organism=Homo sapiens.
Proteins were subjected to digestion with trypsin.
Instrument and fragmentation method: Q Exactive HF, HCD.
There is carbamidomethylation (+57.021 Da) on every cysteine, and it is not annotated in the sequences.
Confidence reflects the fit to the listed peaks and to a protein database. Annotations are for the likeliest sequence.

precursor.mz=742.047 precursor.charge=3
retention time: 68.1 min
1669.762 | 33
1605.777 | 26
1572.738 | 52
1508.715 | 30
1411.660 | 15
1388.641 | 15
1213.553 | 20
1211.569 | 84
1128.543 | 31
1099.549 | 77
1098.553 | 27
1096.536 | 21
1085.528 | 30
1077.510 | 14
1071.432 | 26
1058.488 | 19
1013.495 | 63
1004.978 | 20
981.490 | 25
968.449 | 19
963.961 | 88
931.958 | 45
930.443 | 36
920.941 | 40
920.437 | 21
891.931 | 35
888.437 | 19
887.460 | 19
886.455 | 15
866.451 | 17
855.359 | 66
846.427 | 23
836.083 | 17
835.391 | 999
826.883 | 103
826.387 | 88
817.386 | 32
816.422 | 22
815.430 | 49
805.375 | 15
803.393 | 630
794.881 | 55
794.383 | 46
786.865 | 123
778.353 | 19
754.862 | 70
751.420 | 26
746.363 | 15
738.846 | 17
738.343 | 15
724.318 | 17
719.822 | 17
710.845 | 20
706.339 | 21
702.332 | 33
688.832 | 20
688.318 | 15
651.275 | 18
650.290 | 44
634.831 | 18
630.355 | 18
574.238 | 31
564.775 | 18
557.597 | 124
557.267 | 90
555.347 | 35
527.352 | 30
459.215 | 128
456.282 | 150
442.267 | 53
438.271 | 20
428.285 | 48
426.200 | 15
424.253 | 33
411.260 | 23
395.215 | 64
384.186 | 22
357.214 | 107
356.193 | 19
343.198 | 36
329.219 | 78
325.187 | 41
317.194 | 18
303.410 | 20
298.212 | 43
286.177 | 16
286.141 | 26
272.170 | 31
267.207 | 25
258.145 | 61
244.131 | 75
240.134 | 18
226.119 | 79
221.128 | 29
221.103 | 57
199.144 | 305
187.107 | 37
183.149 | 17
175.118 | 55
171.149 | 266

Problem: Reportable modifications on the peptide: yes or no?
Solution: Yes. Modification list: oxidation on M19.

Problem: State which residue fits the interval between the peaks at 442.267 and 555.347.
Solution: Observed difference: 113.080. Matching residue: leucine or isoleucine (L/I). Residue mass: 113.084.

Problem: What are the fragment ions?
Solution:
175.118: y1 +R
459.215: y3 +HM[Oxidation]
574.238: y4 +D
702.332: y5 +K
815.430: y6 +L
930.443: y7 +D
1058.488: y8 +Q
1388.641: y11 +GSW
738.343: y12²⁺ +S
1572.738: y13 +P
786.865: y13²⁺
1669.762: y14 +P
835.391: y14²⁺
891.931: y15²⁺ +L
920.437: y16²⁺ +G
963.961: y17²⁺ +S
1013.495: y18²⁺ +V
199.144: b2 +VV
298.212: b3 +V
442.267: b5 +SG
555.347: b6 +L
395.215: y3-CH4SO
751.420: y6-CH4SO
866.451: y7-CH4SO
706.339: y12-CH4SO²⁺
1508.715: y13-CH4SO
754.862: y13-CH4SO²⁺
778.353: y13-NH3²⁺
1605.777: y14-CH4SO
803.393: y14-CH4SO²⁺
826.387: y14-H2O²⁺
826.883: y14-NH3²⁺
931.958: y17-CH4SO²⁺
981.490: y18-CH4SO²⁺
1004.978: y18-NH3²⁺
424.253: b5-H2O
171.149: a2
527.352: a6
187.107: internal-VS
240.134: internal-SGL-H2O
244.131: internal-KD
258.145: internal-SGL
286.177: internal-VVS
343.198: internal-VVSG
357.214: internal-DLK
426.200: internal-PPSGS
738.846: y12²⁺ 13C
920.941: y16²⁺ 13C

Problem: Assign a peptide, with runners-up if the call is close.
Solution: VVVSGLPPSGSWQDLKDHM[Oxidation]R
Conf.: 0.99
Other possibilities: none close

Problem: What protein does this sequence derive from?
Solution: Serine/arginine-rich splicing factor 1 (SRSF1, Q07955), residues 123 to 142.

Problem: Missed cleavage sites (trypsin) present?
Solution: 1, after K16.

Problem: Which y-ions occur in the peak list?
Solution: y1, y3, y4, y5, y6, y7, y8, y11, y12, y13, y14, y15, y16, y17 and y18.